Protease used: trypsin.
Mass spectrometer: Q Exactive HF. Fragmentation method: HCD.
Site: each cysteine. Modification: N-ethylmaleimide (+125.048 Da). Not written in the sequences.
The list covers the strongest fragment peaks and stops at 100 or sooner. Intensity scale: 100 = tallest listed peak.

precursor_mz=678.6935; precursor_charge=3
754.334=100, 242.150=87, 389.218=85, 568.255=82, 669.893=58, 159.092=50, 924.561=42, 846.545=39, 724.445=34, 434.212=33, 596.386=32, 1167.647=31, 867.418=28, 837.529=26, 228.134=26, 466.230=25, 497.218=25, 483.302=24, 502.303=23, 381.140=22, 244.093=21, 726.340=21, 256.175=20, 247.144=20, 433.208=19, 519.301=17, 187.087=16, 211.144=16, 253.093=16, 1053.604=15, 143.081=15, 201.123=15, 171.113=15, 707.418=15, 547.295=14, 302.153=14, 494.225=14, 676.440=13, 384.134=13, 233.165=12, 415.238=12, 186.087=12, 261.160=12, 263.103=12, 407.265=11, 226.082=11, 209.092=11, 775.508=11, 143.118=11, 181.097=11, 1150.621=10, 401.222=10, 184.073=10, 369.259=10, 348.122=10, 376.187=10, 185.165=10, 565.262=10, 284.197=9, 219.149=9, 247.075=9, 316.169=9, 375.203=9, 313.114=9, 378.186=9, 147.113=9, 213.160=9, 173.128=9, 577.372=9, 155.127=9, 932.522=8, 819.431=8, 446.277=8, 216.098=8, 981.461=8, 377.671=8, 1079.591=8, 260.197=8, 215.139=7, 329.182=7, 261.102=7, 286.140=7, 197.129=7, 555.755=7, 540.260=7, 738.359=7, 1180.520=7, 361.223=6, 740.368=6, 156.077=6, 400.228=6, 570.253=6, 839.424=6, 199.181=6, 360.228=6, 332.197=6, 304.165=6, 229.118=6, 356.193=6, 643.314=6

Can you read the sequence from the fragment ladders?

Precursor neutral mass is 2033.059 Da (m/z 678.6935, charge state 3+).

y ions, from the C-terminus, starting at water plus a proton (19.018):
y1 155.127: +136.109 = K(+8.01)
y2 256.175: +101.048 = T
y3 369.259: +113.084 = L/I
y4 483.302: +114.043 = N
y5 596.386: +113.084 = L/I
y6 724.445: +128.059 = Q
y7 837.529: +113.084 = L/I
y8 924.561: +87.032 = S
y9 1053.604: +129.043 = E
y10 1167.647: +114.043 = N
How far from the last y ion to MH+? 866.42 = an unread stretch

Beginning at a proton (1.007), read the b ions from the N-terminus:
b2 253.093: +252.086 = possibly D + H
b3 384.134: +131.041 = M
b4 497.218: +113.084 = L/I
b5 568.255: +71.037 = A
b6 754.334: +186.079 = W
b7 867.418: +113.084 = L/I
b8 981.461: +114.043 = N

Putting the steps together: {252.086}MLAWLNESLQLNLTK(+8.01). This is not a full sequence. Leu and Ile weigh the same, so both are written L.

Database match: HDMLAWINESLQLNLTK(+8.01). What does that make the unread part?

252.086: HD, 252.086 by calculation
Whole peptide: calculated 2033.050 Da, measured 2033.059.

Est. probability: 99%
Peak annotations: y1 at 155.13; W immonium at 159.09; internal SL-28 at 173.13; internal LT-18 at 197.13; internal SL at 201.12; internal LT at 215.14; internal NE-28 at 216.10; internal NE-18 at 226.08; internal IN at 228.13; internal LQ at 242.15; internal NE at 244.09; internal DM at 247.08; b2 at 253.09; y2 at 256.18; internal MLA at 316.17; internal SLQ at 329.18; internal QLN at 356.19; y3 at 369.26; b6^2 at 377.67; b3 at 384.13; b7^2 at 434.21; y4 at 483.30; b4 at 497.22; a5 at 540.26; b9^2 at 555.76; b5 at 568.26; y5 at 596.39; y6-17 at 707.42; y6 at 724.45; a6 at 726.34; b6 at 754.33; y7 at 837.53; a7 at 839.42; b7 at 867.42; y8 at 924.56; b8 at 981.46; y9 at 1053.60; y10-17 at 1150.62; y10 at 1167.65; b10-17 at 1180.52